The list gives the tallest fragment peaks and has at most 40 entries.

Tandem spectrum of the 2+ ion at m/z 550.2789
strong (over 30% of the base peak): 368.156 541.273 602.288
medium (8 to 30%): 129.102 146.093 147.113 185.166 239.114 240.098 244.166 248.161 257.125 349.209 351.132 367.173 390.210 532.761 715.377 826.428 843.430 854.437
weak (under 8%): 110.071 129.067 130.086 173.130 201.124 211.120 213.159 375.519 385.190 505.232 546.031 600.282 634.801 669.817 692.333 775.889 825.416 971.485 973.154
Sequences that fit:
* QQQLPDGTGR, almost certain, 99%
Calculated monoisotopic mass: 1098.5418 Da; Share of listed intensity explained: 64%; Cleavages seen: 6 of 9; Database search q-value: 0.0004; Residues the ladder does not order: G7-R10
Fragment matches: 602.288 = y6 | 541.273 = parent-H2O++ | 368.156 = b3-NH3 | 843.430 = y8 | 390.210 = y4 | 240.098 = b2-NH3 | 715.377 = y7 | 239.114 = b2-H2O | 257.125 = b2 | 367.173 = b3-H2O | 385.190 = b3 | 505.232 = y5 | 825.416 = y8-H2O | 692.333 = b6-H2O | 971.485 = y9

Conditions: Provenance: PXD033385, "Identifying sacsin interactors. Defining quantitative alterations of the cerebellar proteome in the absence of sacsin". Species listed for the study: Homo sapiens and Mus musculus. Mouse cerebellum lysed in 8 M urea, in-solution trypsin digestion, label-free nLC-ESI-MS/MS on Orbitrap Exploris 480; sacsin immunoprecipitation eluates from differentiated SH-SY5Y cells analysed on Q Exactive HF. Conditions of this sample: strain: C57BL/6; material: cerebellum; genotype: wild type; extract: whole tissue lysate (8 M urea); method: Orbitrap Exploris 480. The protein sample was treated with trypsin for digestion. Precursor fragmentation: HCD.